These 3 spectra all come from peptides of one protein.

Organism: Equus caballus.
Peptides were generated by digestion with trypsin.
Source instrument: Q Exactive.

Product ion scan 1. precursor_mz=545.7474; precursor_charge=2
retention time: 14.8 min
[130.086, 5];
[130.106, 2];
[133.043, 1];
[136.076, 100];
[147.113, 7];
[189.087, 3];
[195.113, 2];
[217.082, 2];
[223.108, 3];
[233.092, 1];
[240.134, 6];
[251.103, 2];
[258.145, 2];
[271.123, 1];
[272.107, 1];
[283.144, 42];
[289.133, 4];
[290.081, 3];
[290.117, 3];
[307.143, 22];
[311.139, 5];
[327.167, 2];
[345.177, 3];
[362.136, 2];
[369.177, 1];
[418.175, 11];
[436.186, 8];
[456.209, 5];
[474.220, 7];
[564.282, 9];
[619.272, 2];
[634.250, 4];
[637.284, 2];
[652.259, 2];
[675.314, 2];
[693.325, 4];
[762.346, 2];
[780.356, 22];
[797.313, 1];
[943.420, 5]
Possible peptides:
- FYSEKEC(cam)K (99%)
Labelled peaks:
- y1-17, 130.086
- immonium C(cam), 133.043
- immonium Y, 136.076
- y1, 147.113
- int(SE-28), 189.087
- int(SE), 217.082
- int(YS-28), 223.108
- int(YS-18), 233.092
- int(EK-18), 240.134
- int(YS), 251.103
- int(EK), 258.145
- a2, 283.144
- y2-18, 289.133
- int(EC(cam)), 290.081
- y2-17, 290.117
- y2, 307.143
- b2, 311.139
- int(SEK-18), 327.167
- int(SEK), 345.177
- y3-18, 418.175
- y3, 436.186
- int(SEKE), 474.220
- y4, 564.282
- y5-18, 675.314
- y5, 693.325
- y6-18, 762.346
- y6, 780.356
- y7, 943.420

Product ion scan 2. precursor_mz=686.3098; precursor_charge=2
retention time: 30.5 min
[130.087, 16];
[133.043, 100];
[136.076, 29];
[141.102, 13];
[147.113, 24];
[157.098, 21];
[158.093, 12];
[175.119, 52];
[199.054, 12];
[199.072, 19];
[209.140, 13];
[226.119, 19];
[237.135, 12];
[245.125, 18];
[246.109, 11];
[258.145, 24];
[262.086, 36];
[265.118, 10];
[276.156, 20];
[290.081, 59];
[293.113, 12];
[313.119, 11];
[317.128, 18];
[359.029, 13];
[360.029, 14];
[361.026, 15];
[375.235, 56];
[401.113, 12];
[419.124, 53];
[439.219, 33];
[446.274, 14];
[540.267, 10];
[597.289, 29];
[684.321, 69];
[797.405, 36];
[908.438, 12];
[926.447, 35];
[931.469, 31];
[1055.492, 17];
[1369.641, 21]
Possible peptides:
- GVC(cam)EEISGTYEK (99%)
Labelled peaks:
- y1-17, 130.087
- immonium C(cam), 133.043
- immonium Y, 136.076
- y1, 147.113
- b2, 157.098
- int(SGT), 246.109
- y2-18, 258.145
- y2, 276.156
- b3, 317.128
- int(C(cam)EE-18), 401.113
- int(C(cam)EE), 419.124
- y3, 439.219
- y4, 540.267
- y5, 597.289
- y6, 684.321
- y7, 797.405
- y8-18, 908.438
- y8, 926.447
- y9, 1055.492

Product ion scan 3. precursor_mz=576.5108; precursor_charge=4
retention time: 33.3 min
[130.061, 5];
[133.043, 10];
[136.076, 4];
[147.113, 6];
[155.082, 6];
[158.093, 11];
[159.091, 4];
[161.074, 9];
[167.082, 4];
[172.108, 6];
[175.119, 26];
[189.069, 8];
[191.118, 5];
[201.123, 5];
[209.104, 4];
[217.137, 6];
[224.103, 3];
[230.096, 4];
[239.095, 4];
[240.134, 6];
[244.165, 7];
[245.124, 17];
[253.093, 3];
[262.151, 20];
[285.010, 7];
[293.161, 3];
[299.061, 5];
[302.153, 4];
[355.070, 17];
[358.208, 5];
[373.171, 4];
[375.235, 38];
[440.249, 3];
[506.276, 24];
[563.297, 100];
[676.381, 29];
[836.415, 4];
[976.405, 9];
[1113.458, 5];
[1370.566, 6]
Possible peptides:
- KEDSC(cam)QLDHAEGPC(cam)LGMISR (99%)
Labelled peaks:
- immonium C(cam), 133.043
- int(GP), 155.082
- y1-17, 158.093
- int(GM-28), 161.074
- y1, 175.119
- int(GM), 189.069
- int(IS), 201.123
- int(HA), 209.104
- b2-18, 240.134
- y2-17, 245.124
- int(DH), 253.093
- y2, 262.151
- int(LGM), 302.153
- y3-17, 358.208
- b3, 373.171
- y3, 375.235
- y4, 506.276
- y5, 563.297
- y6, 676.381
- y7, 836.415
- b8, 976.405
- b9, 1113.458
- b12, 1370.566

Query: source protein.
Protein AMBP (AMBP, A0A5F5PEG5).

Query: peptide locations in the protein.
GVCEEISGTYEK (89-100), KEDSCQLDHAEGPCLGMISR (227-246), FYSEKECK (327-334).

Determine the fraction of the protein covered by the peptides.
The protein has 352 residues and they cover 40 of them (11%).